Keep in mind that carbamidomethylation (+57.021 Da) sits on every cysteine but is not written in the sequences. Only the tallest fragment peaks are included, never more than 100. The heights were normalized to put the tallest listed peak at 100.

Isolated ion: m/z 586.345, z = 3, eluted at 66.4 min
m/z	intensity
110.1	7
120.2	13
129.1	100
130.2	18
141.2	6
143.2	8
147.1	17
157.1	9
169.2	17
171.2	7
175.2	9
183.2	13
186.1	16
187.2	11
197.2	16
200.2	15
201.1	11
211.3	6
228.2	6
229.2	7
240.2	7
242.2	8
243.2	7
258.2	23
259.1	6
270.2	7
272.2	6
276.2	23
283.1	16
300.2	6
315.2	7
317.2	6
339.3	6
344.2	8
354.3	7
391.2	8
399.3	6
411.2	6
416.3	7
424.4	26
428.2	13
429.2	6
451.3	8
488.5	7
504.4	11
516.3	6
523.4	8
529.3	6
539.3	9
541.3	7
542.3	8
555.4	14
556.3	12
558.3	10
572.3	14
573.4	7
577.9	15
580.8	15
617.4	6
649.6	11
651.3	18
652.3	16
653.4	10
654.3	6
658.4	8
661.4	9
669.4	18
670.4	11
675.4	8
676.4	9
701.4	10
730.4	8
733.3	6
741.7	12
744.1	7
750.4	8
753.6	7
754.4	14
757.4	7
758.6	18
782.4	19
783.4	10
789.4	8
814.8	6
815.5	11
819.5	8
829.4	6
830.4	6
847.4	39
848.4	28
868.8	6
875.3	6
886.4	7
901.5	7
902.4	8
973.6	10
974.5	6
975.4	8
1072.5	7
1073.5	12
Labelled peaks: 129.1 is y_1-H2O | 847.4 is y_7 | 424.4 is y_7^2+ | 276.2 is y_2 | 258.2 is y_2-H2O | 782.4 is b_7 | 651.3 is y_5 | 669.4 is b_6 | 758.6 is y_13^2+ | 147.1 is y_1 | 120.2 is Imm-F | 741.7 is b_13^2+ | 504.4 is b_9^2+ or y_4 | 783.4 is b_7 13C | 701.4 is y_12^2+ | 539.3 is b_5-NH3 | 242.2 is b_2 | 750.4 is y_6 | 391.2 is y_3 | 830.4 is y_7-NH3 | 829.4 is y_7-H2O
Matches:
  KLNAELIKPVFLDEK (very strong, 99%)
Calculated mass: 1756.0135 Da
Matched intensity: 36%
Bond coverage: 10 of 14
Stretches of unproven order: K1-L2, A4-L6, F11-L12

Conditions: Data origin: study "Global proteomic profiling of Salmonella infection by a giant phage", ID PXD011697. The sample derives from Salmonella phage SPN3US. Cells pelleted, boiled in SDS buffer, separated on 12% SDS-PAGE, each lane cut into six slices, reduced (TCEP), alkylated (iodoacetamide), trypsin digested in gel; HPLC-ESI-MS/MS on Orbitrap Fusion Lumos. The sample: material: cells; medium: M9CA medium with glucose. The proteins had been digested by trypsin. Instrument used: Orbitrap Fusion Lumos. The fragment scans are low resolution (about ±0.5 m/z).